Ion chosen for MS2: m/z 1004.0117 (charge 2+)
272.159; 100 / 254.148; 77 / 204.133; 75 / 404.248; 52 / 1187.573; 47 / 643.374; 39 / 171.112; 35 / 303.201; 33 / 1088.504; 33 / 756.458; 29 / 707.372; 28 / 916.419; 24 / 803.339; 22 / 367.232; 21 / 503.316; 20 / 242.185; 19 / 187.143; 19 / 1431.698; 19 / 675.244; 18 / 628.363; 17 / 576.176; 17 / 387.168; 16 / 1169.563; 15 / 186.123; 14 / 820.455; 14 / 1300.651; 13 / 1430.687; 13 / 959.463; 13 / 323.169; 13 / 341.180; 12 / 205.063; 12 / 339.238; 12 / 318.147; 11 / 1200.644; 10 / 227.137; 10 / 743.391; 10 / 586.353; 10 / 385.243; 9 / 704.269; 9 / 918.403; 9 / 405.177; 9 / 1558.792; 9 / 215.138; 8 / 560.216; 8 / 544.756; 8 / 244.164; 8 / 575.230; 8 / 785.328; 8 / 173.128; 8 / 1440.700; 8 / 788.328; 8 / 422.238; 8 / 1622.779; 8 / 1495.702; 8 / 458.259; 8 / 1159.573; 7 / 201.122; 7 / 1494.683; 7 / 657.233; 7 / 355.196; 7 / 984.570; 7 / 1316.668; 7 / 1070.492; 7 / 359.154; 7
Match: GITLKDDTDEVIGM[Oxidation]VTVGK
Match confidence: 0.99
Chemical formula: C85H147N21O32S; Calculated monoisotopic mass: 2006.0242 Da; Error: -7.6 ppm; Share of listed intensity explained: 79%; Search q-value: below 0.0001; Source protein: DNA gyrase subunit A (gyrA, A5FGR8); Species: Flavobacterium johnsoniae
What each peak is:
* 171.112 = b2
* 173.128 = VT-CO internal
* 186.123 = y2-H2O
* 187.143 = IT-CO internal
* 201.122 = VT internal
* 204.133 = y2
* 205.063 = GM[Oxidation] internal
* 215.138 = IT internal
* 242.185 = LK internal
* 244.164 = a3
* 254.148 = b3-H2O
* 272.159 = b3
* 303.201 = y3
* 318.147 = IGM[Oxidation] internal
* 359.154 = KDD internal
* 367.232 = b4-H2O
* 385.243 = b4
* 404.248 = y4
* 405.177 = GM[Oxidation]VT internal
* 458.259 = TLKD internal
* 503.316 = y5
* 544.756 = b10(2+)
* 586.353 = y6-CH4SO
* 628.363 = b6
* 643.374 = y7-CH4SO
* 707.372 = y7
* 743.391 = b7
* 756.458 = y8-CH4SO
* 820.455 = y8
* 959.463 = b9
* 984.570 = y10-CH4SO
* 1070.492 = b10-H2O
* 1088.504 = b10
* 1159.573 = a11
* 1169.563 = b11-H2O
* 1187.573 = b11
* 1200.644 = y12-CH4SO
* 1300.651 = b12
* 1430.687 = y14-CH4SO
* 1431.698 = y14-CH4SO 13C
* 1494.683 = y14
* 1558.792 = y15-CH4SO
* 1622.779 = y15

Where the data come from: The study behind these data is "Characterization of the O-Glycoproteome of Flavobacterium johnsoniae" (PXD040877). The sample analysed here came from Flavobacterium johnsoniae UW101. The sample: strain: UW101; material: soluble fraction; extract: SDS-PAGE gel bands, trypsin digest. Digestion was done with trypsin. The instrument used was Orbitrap Fusion Lumos.